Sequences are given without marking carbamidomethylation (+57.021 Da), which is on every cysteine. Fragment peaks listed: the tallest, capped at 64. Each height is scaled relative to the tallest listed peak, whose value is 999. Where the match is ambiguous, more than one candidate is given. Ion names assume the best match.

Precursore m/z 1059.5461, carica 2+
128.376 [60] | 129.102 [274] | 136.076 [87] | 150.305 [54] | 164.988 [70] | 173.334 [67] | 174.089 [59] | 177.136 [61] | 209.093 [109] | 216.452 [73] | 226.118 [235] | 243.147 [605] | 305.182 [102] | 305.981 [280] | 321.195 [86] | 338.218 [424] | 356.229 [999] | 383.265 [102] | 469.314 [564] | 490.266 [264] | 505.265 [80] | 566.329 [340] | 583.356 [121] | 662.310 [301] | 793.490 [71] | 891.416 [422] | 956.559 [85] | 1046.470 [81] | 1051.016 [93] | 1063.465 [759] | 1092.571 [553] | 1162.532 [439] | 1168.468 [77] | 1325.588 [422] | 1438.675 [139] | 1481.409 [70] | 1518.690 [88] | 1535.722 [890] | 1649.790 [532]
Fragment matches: y1-H2O = 129.102 | imm(Y) = 136.076 | b2-NH3 = 226.118 | b2 = 243.147 | y3 = 305.182 | b3-H2O = 338.218 | b3 = 356.229 | b4 = 469.314 | y5 = 490.266 | b5-NH3 = 566.329 | b5 = 583.356 | y7 = 662.310 | b7 = 793.490 | y9 = 891.416 | b8 = 956.559 | prec-NH3²⁺ = 1051.016 | y11 = 1063.465 | y12 = 1162.532 | y13 = 1325.588 | y14 = 1438.675 | y15-NH3 = 1518.690 | y15 = 1535.722 | y16 = 1649.790
ID: NKLINPIYVGDTQGDANSAK
Confidence: firm
Next best: none found
Chemical formula: C91H148N26O32
Calculated monoisotopic mass: 2117.0753 Da
Bonds covered: 12 of 19
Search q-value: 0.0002
Taxon: Clostridioides difficile
Observed mass: 2117.078 Da
Stretches of unproven order: N1-K2, G10-D11, T12-Q13, G14-D15, A16-N17, S18-K20

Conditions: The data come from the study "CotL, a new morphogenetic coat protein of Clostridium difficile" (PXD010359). Sample: Clostridioides difficile 630. The study characterises CotL, a spore coat protein of Clostridioides difficile needed for assembly of the spore coat and exosporium. Shotgun proteomics of purified spores was used to identify spore proteins. Only one run, from strain 630 spores, is deposited here. The sample: strain: 630; material: spores; extract: total spore proteins, urea 8 M. Enzymatic digestion was performed using trypsin. MS2 spectra: HCD, acquired on Q Exactive HF.